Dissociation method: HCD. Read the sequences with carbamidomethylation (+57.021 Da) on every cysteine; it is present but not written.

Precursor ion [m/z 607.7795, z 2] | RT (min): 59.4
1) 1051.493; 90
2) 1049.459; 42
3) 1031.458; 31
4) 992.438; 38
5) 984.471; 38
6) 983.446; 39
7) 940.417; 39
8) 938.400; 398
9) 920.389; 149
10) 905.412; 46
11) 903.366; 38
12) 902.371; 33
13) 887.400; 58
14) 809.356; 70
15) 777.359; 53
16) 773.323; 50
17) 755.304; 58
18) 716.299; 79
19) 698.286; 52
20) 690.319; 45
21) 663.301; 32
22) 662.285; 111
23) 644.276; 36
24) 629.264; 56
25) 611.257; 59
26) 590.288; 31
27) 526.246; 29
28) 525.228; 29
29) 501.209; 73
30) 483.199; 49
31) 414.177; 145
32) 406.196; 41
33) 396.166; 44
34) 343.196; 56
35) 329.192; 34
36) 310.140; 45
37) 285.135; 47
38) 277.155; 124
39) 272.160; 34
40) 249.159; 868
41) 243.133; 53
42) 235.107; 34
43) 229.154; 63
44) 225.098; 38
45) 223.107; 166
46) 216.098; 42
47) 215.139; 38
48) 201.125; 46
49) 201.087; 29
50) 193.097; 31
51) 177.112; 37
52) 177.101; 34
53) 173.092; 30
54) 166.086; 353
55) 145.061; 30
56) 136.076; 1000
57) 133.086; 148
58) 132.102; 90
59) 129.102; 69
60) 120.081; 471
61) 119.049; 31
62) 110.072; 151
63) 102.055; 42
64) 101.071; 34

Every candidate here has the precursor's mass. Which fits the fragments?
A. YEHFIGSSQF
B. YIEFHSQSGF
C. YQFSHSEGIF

B; YIEFHSQSGF.

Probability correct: 99%
Identified fragments:
  101.071 imm(Q)
  102.055 imm(E)
  110.072 imm(H)
  120.081 imm(F)
  136.076 imm(Y)
  145.061 SG internal
  166.086 y1
  215.139 IE-CO internal
  216.098 SQ internal
  223.107 y2
  225.098 HS internal
  243.133 IE internal
  249.159 a2
  277.155 b2
  285.135 FH internal
  310.140 y3
  396.166 EFH-H2O internal
  406.196 b3
  414.177 EFH internal
  501.209 EFHS internal
  525.228 y5
  526.246 y9²⁺
  644.276 y6-H2O
  662.285 y6
  690.319 b5
  777.359 b6
  809.356 y7
  887.400 b7-H2O
  905.412 b7
  920.389 y8-H2O
  938.400 y8
  992.438 b8
  1031.458 b9-H2O
  1049.459 b9
  1051.493 y9